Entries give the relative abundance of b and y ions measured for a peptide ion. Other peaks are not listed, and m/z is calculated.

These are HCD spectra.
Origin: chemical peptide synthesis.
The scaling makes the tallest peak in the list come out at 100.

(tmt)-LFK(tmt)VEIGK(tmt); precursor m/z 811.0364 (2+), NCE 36
(343.254 70) (b1)
(376.276 68) (y1)
(433.297 87) (y2)
(490.323 34) (b2)
(538.349 24) (b5^2)
(546.381 68) (y3)
(566.379 25) (y6^2)
(594.891 17) (b6^2)
(639.913 80) (y7^2)
(675.424 76) (y4)
(774.492 71) (y5)
(847.581 88) (b3)
(946.649 54) (b4)
(1075.692 100) (b5)
(1131.750 38) (y6)
(1188.776 53) (b6)
(1245.797 24) (b7)
(1278.819 55) (y7)

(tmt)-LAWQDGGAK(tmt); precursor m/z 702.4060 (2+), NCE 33
(343.254 62) (b1)
(376.276 88) (y1)
(414.291 58) (b2)
(447.313 10) (y2)
(504.334 10) (y3)
(561.356 100) (y4)
(600.371 21) (b3)
(676.383 31) (y5)
(728.429 19) (b4)
(804.441 25) (y6)
(843.456 57) (b5)
(957.499 9) (b7)
(990.521 31) (y7)
(1061.558 43) (y8)

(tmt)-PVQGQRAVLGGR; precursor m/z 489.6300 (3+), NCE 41
(175.119 100) (y1)
(232.140 3) (y2)
(289.162 12) (y3)
(402.246 25) (y4)
(426.291 24) (b2)
(428.759 3) (y8^2)
(448.269 9) (b6^2)
(457.270 7) (y9^2)
(483.788 8) (b7^2)
(501.314 15) (y5)
(521.299 4) (y10^2)
(533.322 12) (b8^2)
(554.350 14) (b3)
(570.833 4) (y11^2)
(572.352 26) (y6)
(589.864 5) (b9^2)
(611.371 11) (b4)
(618.375 5) (b10^2)
(646.885 16) (b11^2)
(739.430 7) (b5)

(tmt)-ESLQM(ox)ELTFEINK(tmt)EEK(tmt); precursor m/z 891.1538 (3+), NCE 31
(359.213 50) (b1)
(376.276 100) (y1)
(609.877 50) (y6^2)
(687.387 50) (b4)

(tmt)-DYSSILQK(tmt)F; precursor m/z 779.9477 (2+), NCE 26
(345.197 38) (b1)
(508.260 13) (b2)
(523.344 24) (y2)
(595.292 14) (b3)
(651.403 28) (y3)
(682.325 14) (b4)
(697.408 100) (b8^2)
(764.487 44) (y4)
(795.409 38) (b5)
(908.493 32) (b6)
(964.603 20) (y6)
(1036.551 25) (b7)
(1051.635 23) (y7)
(1214.698 35) (y8)

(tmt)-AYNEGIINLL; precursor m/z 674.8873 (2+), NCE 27
(132.102 1) (y1)
(245.186 16) (y2)
(301.207 1) (b1)
(359.229 9) (y3)
(472.313 4) (y4)
(578.314 3) (b3)
(707.356 6) (b4)
(764.378 41) (b5)
(877.462 100) (b6)
(990.546 36) (b7)
(1104.589 27) (b8)
(1217.673 2) (b9)

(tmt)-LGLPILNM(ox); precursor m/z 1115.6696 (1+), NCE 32
(166.053 3) (y1)
(280.096 10) (y2)
(343.254 19) (b1)
(393.180 7) (y3)
(400.276 39) (b2)
(513.360 100) (b3)
(603.317 13) (y5)
(610.413 9) (b4)
(723.497 28) (b5)
(836.581 11) (b6)
(950.624 4) (b7)

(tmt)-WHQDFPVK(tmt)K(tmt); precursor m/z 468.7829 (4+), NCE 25
(277.158 6) (b2^2)
(310.556 11) (y4^3)
(341.187 16) (b3^2)
(359.579 2) (y5^3)
(367.270 8) (y2^2)
(376.276 4) (y1)
(398.701 57) (b4^2)
(416.250 3) (b1)
(416.805 8) (y3^2)
(440.608 3) (y7^3)
(465.331 100) (y4^2)
(472.235 18) (b5^2)
(520.761 1) (b6^2)
(538.865 35) (y5^2)
(553.308 24) (b2)
(596.379 33) (y6^2)
(660.408 8) (y7^2)
(796.394 4) (b4)
(943.462 3) (b5)

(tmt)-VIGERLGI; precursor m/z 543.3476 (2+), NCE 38
(132.102 20) (y1)
(189.123 49) (y2)
(302.207 8) (y3)
(329.239 98) (b1)
(392.748 100) (b5^2)
(442.323 62) (b2)
(458.309 44) (y4)
(477.800 16) (b7^2)
(499.344 30) (b3)
(628.387 49) (b4)
(644.373 58) (y6)
(757.457 96) (y7)

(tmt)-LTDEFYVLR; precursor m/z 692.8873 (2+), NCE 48
(175.119 100) (y1)
(288.203 16) (y2)
(343.254 29) (b1)
(387.271 8) (y3)
(444.302 11) (b2)
(550.335 7) (y4)
(559.329 78) (b3)
(688.371 90) (b4)
(697.403 15) (y5)
(826.446 24) (y6)
(835.440 45) (b5)
(941.473 2) (y7)
(998.503 10) (b6)
(1042.520 3) (y8)

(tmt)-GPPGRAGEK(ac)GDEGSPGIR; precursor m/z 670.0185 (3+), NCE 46
(175.119 100) (y1)
(287.192 69) (b1)
(288.203 10) (y2)
(345.224 4) (y3)
(347.714 7) (b5^2)
(384.244 22) (b2)
(411.743 5) (b7^2)
(442.277 37) (y4)
(476.264 11) (b8^2)
(529.309 6) (y5)
(538.319 18) (b4)
(561.317 4) (b9^2)
(586.331 37) (y6)
(647.341 48) (b11^2)
(711.862 8) (b12^2)
(715.373 46) (y7)
(740.373 13) (b13^2)
(783.889 5) (b14^2)
(830.400 8) (y8)
(861.432 4) (y17^2)
(887.422 20) (y9)
(951.521 17) (b8)
(1057.527 8) (y10)
(1243.591 4) (y12)
(1314.628 4) (y13)